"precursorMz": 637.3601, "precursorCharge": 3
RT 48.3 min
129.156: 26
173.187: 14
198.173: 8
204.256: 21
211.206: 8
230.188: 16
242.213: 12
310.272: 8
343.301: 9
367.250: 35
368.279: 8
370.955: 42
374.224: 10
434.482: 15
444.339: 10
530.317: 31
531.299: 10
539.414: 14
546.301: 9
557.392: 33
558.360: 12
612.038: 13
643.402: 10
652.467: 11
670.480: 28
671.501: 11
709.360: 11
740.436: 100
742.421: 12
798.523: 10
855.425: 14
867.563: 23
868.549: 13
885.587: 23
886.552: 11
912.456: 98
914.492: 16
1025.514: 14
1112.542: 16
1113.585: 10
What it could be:
1. TKLTILQSLGDPLYYGK (90%)
Mods: none
Share of listed intensity explained: 19%
Bonds covered: 4 of 16
Observed mass: 1909.058 Da
Order not shown by the fragments: T1-Q7, D11-K17
Peaks accounted for: 912.456 y8; 1112.542 y10; 855.425 y7; 1025.514 y9; 798.523 b7

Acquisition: Sample details: run type: standard. Fragmentation technique: HCD. Material: synthetic peptides.